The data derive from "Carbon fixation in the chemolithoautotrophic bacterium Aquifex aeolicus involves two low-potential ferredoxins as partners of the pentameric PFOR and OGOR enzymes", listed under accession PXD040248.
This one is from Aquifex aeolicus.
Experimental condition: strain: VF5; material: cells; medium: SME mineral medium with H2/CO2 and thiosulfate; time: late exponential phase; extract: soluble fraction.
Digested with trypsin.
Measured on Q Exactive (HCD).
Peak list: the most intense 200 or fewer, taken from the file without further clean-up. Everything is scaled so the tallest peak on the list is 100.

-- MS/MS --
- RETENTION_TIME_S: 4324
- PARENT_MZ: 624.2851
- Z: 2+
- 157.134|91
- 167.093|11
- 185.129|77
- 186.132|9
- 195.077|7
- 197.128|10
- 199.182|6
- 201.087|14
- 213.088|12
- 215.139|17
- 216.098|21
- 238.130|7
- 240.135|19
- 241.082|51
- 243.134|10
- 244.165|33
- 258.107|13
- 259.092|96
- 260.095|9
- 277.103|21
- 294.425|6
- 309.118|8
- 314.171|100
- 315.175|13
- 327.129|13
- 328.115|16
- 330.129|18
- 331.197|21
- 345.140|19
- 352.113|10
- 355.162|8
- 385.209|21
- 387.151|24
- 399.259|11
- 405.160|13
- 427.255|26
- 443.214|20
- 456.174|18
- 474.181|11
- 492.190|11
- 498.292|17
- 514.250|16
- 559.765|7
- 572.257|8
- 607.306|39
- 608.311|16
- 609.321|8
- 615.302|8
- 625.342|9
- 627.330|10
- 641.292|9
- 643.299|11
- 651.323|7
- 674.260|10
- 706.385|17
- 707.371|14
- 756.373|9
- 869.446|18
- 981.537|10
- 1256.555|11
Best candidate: AIEIAEESQEE [0.99]
Modifications: none | Elemental formula: C51H82N12O24 | Theoretical neutral mass: 1246.5565 Da | Mass error: -0.7 ppm | Share of listed intensity explained: 59% | Cleavages seen: 8 of 10 | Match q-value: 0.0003 | Protein: Anthranilate synthase component 1 (trpE, O66849) | Residues: 484-494 | Taxon: Aquifex aeolicus | Neutral mass: 1246.556 Da | Residues whose order the peaks leave open: A1-I2
Matched peaks: a2 (157.134); b2 (185.129); b2 M+1 (186.132); int(AE) (201.087); int(IE-CO) (215.139); int(SQ) (216.098); int(IE) (243.134); int(QE) (258.107); y2-H2O (259.092); y2-H2O M+1 (260.095); y2 (277.103); b3 (314.171); b3 M+1 (315.175); int(ESQ-H2O) (327.129); int(AEE) (330.129); int(ESQ) (345.140); y3-H2O (387.151); a4 (399.259); y3 (405.160); b4 (427.255); int(EIAE) (443.214); y4-H2O (474.181); y4 (492.190); b5 (498.292); b6 (627.330); b7 (756.373)